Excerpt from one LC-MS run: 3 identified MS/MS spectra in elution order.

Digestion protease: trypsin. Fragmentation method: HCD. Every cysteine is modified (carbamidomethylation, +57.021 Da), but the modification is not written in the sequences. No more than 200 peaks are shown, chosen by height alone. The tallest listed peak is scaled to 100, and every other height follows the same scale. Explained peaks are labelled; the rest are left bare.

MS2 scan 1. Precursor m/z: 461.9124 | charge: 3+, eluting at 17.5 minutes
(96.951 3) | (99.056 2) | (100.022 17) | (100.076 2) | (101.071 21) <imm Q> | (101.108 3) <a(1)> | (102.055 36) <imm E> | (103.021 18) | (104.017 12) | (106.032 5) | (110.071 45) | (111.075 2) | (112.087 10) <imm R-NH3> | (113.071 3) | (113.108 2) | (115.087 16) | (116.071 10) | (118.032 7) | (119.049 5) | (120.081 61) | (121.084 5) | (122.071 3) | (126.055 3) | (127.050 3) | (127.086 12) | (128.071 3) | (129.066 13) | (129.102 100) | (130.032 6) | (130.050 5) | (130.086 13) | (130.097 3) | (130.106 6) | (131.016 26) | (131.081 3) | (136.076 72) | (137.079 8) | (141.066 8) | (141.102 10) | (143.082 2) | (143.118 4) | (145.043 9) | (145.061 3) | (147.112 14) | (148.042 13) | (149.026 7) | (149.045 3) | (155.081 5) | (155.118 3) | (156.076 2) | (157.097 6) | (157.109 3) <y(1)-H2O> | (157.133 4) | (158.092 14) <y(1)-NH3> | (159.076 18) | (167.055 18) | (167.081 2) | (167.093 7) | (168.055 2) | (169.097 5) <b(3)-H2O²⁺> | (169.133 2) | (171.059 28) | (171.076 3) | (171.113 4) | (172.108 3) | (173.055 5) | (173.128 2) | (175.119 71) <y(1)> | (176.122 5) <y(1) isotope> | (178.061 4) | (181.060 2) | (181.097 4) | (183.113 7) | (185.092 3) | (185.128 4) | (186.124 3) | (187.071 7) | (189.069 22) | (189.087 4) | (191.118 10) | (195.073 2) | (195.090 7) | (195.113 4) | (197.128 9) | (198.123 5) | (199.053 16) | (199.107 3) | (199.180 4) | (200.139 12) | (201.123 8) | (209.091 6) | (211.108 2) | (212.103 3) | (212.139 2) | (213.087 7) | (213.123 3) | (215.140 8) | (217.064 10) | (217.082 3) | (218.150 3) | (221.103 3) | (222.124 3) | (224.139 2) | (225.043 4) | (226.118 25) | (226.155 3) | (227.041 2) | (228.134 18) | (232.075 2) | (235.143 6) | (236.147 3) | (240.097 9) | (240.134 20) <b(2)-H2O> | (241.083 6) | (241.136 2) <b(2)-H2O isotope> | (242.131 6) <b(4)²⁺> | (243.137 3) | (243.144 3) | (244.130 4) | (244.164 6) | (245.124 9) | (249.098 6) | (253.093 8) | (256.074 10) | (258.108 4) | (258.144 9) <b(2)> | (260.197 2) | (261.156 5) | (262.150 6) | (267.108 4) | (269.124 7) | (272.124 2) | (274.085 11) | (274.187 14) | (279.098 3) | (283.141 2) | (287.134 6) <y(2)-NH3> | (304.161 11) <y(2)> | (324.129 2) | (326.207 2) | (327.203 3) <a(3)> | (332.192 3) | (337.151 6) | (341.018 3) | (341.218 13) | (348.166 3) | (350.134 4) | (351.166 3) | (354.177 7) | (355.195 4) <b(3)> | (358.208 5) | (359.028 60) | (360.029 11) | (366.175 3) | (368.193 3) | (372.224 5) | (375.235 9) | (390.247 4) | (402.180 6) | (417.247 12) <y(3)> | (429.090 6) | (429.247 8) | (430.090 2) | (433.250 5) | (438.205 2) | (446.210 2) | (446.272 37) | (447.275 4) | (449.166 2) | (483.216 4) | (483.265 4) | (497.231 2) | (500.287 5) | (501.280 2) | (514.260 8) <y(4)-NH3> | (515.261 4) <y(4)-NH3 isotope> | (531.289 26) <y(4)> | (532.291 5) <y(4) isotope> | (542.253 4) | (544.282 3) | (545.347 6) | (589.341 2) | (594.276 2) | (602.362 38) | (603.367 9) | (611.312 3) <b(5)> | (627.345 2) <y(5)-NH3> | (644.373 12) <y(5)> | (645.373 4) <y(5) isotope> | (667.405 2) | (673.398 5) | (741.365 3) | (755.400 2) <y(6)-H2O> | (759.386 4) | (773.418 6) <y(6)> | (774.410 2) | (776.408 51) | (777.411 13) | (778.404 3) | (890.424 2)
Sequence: KEPQQELNIER
Conf.: good, 90%
Chemical formula: C58H98N18O21
Intensity explained: 18%
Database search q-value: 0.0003
Observed mass: 1382.715 Da
Order taken from the database: K1-E2

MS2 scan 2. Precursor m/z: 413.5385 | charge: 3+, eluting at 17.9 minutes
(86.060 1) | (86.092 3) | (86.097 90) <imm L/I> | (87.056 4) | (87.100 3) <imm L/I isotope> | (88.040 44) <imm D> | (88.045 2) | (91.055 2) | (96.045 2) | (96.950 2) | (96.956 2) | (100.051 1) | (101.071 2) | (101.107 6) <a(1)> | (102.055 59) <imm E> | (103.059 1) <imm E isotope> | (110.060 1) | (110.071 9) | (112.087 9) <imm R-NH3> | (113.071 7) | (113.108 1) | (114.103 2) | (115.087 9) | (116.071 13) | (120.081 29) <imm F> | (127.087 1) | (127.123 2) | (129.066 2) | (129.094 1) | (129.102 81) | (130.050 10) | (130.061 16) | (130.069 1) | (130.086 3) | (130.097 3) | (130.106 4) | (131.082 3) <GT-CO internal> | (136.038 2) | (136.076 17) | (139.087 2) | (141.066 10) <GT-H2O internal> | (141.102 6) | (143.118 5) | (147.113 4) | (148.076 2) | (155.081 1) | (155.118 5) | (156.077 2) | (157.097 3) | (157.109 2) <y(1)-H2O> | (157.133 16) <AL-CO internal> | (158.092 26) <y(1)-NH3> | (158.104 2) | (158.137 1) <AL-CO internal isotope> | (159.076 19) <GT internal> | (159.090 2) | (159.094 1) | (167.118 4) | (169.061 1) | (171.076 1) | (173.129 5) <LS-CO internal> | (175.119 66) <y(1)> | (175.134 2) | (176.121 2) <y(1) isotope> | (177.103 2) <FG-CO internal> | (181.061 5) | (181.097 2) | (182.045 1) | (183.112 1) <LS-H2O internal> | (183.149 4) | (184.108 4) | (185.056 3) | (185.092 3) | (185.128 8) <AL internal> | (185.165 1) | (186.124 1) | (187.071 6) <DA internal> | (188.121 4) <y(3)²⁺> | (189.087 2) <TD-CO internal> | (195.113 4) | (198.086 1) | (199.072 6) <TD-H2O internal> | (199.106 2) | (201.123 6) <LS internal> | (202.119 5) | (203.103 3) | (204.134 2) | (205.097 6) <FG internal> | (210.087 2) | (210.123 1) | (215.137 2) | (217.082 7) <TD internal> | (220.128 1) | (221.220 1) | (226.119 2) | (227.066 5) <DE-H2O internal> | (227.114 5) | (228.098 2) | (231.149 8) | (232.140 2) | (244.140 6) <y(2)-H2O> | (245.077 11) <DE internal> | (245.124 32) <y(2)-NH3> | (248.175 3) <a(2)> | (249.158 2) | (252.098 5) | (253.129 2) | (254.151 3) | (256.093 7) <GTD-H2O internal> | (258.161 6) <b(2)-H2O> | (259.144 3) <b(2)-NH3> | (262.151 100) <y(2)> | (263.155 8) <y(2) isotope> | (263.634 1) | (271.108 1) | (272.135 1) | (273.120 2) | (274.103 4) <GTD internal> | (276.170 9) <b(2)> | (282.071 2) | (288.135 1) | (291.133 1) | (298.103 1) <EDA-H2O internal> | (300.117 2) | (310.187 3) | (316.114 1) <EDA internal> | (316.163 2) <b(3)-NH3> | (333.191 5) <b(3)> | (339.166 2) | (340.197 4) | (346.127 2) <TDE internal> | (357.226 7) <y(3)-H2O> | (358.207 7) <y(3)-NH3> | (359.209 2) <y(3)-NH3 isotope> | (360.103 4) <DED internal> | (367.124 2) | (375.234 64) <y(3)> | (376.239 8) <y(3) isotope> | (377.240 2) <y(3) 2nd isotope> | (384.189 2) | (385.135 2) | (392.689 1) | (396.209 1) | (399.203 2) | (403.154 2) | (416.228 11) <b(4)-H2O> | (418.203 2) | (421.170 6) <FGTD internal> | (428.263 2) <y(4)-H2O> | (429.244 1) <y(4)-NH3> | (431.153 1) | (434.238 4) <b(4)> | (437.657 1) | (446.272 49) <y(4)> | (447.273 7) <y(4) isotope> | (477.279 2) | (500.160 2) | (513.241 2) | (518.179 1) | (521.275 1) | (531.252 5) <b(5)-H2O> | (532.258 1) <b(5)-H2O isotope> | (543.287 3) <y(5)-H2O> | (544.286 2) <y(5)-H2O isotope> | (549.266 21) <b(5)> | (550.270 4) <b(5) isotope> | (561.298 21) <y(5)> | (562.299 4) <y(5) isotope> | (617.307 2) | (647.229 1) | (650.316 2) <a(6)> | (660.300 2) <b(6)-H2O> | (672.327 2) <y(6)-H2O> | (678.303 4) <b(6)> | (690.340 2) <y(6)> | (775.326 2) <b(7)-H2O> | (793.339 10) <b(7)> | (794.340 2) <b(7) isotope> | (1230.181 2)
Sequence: KFGTDEDALSR
Conf.: firm, 99%
Chemical formula: C52H83N15O20
Intensity explained: 70%
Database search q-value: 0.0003
Observed mass: 1237.594 Da
Order taken from the database: K1-F2

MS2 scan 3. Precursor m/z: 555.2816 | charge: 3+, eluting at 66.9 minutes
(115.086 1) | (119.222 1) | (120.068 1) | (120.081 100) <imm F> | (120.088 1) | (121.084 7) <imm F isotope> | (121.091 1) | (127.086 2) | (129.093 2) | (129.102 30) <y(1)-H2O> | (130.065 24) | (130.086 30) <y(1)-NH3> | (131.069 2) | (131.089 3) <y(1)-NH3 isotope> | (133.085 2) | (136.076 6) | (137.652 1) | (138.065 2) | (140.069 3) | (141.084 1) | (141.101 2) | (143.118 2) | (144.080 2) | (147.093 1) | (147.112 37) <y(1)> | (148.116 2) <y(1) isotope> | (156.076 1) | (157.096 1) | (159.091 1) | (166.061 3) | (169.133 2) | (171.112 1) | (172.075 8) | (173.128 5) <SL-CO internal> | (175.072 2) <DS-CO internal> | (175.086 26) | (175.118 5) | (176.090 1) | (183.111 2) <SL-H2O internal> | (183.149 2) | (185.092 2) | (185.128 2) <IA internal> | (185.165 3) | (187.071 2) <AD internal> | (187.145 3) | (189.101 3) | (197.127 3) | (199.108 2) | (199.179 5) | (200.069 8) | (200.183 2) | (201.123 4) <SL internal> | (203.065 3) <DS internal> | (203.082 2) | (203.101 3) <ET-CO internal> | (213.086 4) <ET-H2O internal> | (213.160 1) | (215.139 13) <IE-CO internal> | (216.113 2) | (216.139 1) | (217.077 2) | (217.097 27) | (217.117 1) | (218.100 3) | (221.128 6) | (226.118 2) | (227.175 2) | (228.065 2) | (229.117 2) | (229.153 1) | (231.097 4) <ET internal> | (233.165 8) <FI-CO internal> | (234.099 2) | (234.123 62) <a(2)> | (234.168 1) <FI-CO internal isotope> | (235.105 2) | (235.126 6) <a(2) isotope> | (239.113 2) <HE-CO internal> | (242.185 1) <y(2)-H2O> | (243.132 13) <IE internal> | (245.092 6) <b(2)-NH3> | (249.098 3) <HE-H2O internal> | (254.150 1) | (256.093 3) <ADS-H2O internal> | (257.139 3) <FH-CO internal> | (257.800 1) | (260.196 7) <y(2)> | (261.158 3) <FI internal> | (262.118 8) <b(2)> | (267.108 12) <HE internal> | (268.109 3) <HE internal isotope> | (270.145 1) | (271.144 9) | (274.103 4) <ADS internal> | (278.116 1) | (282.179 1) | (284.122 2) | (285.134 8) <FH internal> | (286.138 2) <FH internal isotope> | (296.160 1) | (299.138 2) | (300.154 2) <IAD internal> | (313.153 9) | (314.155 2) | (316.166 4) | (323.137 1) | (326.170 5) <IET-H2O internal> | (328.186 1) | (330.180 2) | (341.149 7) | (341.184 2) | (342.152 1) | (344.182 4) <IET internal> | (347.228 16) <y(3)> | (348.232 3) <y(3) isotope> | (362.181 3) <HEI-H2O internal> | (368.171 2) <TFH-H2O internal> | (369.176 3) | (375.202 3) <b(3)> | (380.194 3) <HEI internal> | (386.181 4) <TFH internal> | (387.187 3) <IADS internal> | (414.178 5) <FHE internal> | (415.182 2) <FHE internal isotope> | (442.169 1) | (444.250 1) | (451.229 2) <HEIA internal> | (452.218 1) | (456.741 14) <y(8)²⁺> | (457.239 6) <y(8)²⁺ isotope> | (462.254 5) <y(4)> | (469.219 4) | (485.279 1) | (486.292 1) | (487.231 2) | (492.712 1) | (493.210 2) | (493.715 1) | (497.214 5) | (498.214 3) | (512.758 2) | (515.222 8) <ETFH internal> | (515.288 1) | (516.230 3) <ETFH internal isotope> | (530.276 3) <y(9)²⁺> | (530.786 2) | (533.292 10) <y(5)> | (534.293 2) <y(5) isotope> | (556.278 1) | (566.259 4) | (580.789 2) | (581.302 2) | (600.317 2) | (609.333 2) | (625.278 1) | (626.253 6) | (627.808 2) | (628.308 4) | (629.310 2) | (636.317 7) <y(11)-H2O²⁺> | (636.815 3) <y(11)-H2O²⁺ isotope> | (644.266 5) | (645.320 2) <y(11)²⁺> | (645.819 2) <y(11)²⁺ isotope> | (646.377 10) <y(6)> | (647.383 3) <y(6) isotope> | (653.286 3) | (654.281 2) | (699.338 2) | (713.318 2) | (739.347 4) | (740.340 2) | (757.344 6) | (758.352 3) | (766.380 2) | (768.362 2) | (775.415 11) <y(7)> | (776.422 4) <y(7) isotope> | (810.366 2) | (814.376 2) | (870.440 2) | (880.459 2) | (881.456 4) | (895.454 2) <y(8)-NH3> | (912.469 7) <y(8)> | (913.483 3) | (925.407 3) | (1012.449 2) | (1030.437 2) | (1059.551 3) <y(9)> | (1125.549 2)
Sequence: NFIETFHEIADSLK
Conf.: firm, 99%
Chemical formula: C76H114N18O24
Intensity explained: 61%
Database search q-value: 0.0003
Observed mass: 1662.823 Da
Order taken from the database: N1-F2, E4-T5